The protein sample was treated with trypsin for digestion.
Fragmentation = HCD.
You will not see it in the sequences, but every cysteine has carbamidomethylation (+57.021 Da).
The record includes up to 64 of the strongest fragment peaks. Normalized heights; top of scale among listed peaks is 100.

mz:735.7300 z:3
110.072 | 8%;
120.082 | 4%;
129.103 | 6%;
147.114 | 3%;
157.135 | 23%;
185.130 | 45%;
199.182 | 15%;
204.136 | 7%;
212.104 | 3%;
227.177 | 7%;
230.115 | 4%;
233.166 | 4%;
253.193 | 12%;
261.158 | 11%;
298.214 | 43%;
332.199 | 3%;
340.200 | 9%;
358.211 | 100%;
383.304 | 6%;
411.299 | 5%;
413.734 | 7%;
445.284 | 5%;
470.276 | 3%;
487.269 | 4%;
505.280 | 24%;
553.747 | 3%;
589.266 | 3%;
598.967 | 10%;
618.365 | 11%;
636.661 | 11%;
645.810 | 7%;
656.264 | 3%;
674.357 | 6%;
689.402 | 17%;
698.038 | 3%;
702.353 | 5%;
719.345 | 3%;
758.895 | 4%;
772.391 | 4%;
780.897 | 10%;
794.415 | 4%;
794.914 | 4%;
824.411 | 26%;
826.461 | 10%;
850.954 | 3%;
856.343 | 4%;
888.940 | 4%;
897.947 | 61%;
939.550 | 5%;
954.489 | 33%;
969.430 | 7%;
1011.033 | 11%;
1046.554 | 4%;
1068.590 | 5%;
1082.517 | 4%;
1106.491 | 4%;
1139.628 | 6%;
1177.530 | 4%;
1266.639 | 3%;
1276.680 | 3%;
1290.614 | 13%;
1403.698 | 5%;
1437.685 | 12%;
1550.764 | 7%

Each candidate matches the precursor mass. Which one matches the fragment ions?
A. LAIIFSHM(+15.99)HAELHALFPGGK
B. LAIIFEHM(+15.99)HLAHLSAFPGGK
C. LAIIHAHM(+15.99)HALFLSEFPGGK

Candidate A.

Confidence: secure, 99%
Interpreted peaks:
110.072,immonium H
120.082,immonium F
129.103,y1-H2O
147.114,y1
157.135,a2
185.130,b2
199.182,int. II-CO
204.136,y2
212.104,int. PGG
227.177,int. II
261.158,y3
298.214,b3
332.199,int. ALF
340.200,y4-H2O
358.211,y4
383.304,a4
411.299,b4
413.734,y8++
445.284,int. AIIF
470.276,y9++
505.280,y5
618.365,y6
636.661,y17+++
674.357,y18+++
689.402,y7
698.038,y19+++
758.895,b13++
780.897,y14++
794.415,b14++
794.914,b14++ 13C
824.411,y15++
826.461,y8
850.954,b15++
888.940,y16-H2O++
897.947,y16++
939.550,y9
954.489,y17++
1011.033,y18++
1046.554,y19++
1068.590,y10
1139.628,y11
1266.639,b11
1276.680,y12